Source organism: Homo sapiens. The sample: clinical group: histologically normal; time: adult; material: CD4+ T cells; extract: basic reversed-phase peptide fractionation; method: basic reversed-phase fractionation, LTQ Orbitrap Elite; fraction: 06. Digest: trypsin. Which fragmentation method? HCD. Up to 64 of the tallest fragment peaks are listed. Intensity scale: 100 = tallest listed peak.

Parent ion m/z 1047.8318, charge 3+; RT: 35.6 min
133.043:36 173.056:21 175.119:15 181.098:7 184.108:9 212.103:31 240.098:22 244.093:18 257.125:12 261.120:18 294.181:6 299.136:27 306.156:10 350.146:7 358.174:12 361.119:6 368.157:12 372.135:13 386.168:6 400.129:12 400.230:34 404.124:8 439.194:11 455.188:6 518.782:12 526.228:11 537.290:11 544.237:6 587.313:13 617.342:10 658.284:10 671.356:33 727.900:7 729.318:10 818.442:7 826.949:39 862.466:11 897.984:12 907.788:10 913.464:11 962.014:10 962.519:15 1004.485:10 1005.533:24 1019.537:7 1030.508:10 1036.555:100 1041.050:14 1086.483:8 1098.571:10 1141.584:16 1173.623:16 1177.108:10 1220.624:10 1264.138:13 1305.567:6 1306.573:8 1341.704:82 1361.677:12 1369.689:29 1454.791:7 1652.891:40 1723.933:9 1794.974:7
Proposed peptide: [Carbamyl]-EAC[Carbamidomethyl]PNSSASNASGAAAPTLPAHPSTLTHPQR [99%]
PTMs: carbamylation on the N-terminus and carbamidomethylation on C3; Chemical formula: C129H205N43O47S; Cleavages seen: 20 of 30; Species: Homo sapiens; Observed mass: 3140.474 Da
Ions assigned: {"y9": 1036.56, "y12": 1341.70, "y15": 1652.89, "y15(2+)": 826.95, "C(cam) immonium": 133.04, "y3": 400.23, "y12(2+)": 671.36, "int. PN": 212.10, "y28(2+)": 1369.69, "int. PNS": 299.14, "y20(2+)": 1005.53, "b1": 173.06, "b2": 244.09, "y23(2+)": 1141.58, "y10": 1173.62, "y1": 175.12, "y19(2+)+i": 962.52, "y21(2+)": 1041.05, "int. C[Carbamidomethyl]PN": 372.14, "y10(2+)": 587.31, "y26(2+)": 1264.14, "y17(2+)": 897.98, "y9(2+)": 518.78, "y28(3+)": 913.46, "y4": 537.29, "y16(2+)": 862.47, "int. PTLPAH": 617.34, "y25(2+)": 1220.62, "int. PAH": 306.16, "y24(2+)": 1177.11, "y19(2+)": 962.01, "int. PN-CO": 184.11, "y16": 1723.93, "b3": 404.12, "y17": 1794.97, "y13(2+)": 727.90, "y13": 1454.79, "y9-NH3": 1019.54, "y15-NH3(2+)": 818.44, "int. PNSSAS": 544.24, "int. PNSS": 386.17}